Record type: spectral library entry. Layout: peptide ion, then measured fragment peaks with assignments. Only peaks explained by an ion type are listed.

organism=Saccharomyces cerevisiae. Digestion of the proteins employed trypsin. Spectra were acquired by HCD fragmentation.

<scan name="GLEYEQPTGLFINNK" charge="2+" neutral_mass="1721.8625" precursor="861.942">
<mzs>101.07 102.06 120.08 129.10 130.09 136.08 143.12 147.11 171.11 240.10 243.14 258.11 261.16 265.12 275.11 293.11 300.16 358.18 369.21 375.20 404.15 421.18 422.16 463.23 488.29 516.29 557.31 592.27 629.37 635.36 805.46 906.52 985.56 986.53 1003.56 1113.63 1114.60 1131.63 1260.66 1423.76</mzs>
<intensities>7 13 12 13 5 25 44 8 40 7 6 6 10 13 8 18 32 4 6 23 7 7 4 7 19 8 7 6 9 24 14 7 7 12 100 7 19 8 12 8</intensities>
<annotation>"Imm-Q" "Imm-E" "Imm-F" "y1-18" "y1-17" "Imm-Y" "a2" "y1" "b2" "EQ-18 internal" "LE internal" "EQ internal" "y2" "EY-28 internal" "EY-18 internal" "EY internal" "b3" "y3-17" "PTGL internal" "y3" "EYE-18 internal" "YEQ internal" "EYE internal" "b4" "y4" "PTGLF internal" "y10-18^2" "b5" "PTGLFI internal" "y5" "y7" "y8" "y9-18" "y9-17" "y9" "y10-18" "y10-17" "y10" "y11" "y12"</annotation>
</scan>
Match probability: 0.99